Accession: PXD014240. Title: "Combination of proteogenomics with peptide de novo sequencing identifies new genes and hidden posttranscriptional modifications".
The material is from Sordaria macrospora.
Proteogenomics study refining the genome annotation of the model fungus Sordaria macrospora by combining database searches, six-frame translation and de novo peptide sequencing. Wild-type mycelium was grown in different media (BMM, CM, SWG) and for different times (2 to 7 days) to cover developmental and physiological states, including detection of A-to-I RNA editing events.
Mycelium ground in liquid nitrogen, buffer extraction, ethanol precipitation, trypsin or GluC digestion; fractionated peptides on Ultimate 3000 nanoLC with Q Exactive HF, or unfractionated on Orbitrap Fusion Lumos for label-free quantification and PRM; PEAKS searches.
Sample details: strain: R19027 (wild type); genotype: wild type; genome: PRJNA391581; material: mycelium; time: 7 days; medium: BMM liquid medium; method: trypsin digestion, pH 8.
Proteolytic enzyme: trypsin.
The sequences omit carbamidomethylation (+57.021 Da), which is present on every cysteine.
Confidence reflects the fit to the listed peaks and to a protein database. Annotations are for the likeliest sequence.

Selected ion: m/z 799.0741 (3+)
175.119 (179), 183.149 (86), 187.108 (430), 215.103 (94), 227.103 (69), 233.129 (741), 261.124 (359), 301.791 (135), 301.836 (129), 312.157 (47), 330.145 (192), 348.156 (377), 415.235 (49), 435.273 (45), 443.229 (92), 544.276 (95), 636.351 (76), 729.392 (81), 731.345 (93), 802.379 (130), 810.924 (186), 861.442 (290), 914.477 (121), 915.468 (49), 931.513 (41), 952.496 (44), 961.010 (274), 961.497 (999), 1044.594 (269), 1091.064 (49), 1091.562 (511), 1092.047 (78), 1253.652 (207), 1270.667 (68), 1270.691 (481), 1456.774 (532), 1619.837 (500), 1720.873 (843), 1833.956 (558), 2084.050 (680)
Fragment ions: 175.119 is y1+; 187.108 is a2+; 215.103 is b2+; 227.103 is int. PE; 233.129 is int. PY-CO; 261.124 is int. PY; 312.157 is b3+; 330.145 is int. PYS-H2O; 348.156 is int. PYS; 435.273 is y3+; 914.477 is y8-NH3+; 931.513 is y8+; 952.496 is y16-NH3++; 961.010 is y16++; 1044.594 is y9+; 1091.064 is y18++; 1253.652 is y11-NH3+; 1270.691 is y11+; 1456.774 is y12+; 1619.837 is y13+; 1720.873 is y14+; 1833.956 is y15+; 2084.050 is y17+
Peptide call: DVPYSLTYWPEIPGRGEFIR
Confidence in the match: 0.99
Modified residues: none
Elemental formula: C113H163N27O31
Monoisotopic mass: 2394.2008 Da
Bonds covered: 12 of 19
Source protein: Glutathione S-transferase (SMACR_12864, A0A8S8ZIX0)
Taxon: Sordaria macrospora
Measured neutral mass: 2394.200 Da
Order not shown by the fragments: D1-V2, P10-E11, P13-E17, F18-I19